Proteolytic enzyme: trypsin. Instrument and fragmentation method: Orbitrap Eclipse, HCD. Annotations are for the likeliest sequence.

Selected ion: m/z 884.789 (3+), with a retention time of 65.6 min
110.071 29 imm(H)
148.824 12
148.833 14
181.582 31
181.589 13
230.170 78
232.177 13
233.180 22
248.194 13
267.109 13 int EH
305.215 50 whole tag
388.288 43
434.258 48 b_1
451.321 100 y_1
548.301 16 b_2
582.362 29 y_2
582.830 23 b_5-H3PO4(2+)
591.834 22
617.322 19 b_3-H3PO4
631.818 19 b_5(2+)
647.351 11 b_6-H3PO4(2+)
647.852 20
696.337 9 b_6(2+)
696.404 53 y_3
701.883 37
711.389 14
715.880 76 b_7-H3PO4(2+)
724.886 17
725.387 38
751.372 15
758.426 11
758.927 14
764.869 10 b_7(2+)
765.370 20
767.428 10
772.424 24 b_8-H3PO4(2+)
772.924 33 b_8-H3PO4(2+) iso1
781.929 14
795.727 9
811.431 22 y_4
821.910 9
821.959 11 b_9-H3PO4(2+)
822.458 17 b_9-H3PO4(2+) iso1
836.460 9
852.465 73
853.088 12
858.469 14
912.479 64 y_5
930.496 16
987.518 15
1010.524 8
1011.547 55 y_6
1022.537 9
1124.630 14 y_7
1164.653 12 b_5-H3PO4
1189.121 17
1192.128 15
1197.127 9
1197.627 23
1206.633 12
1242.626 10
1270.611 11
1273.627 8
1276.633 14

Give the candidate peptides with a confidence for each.
1. [TMTpro]-ENS[Phospho]K[TMTpro]DEHIVTDNMK[TMTpro], probability 99%

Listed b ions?
b1, b2, b5, b6 and b7.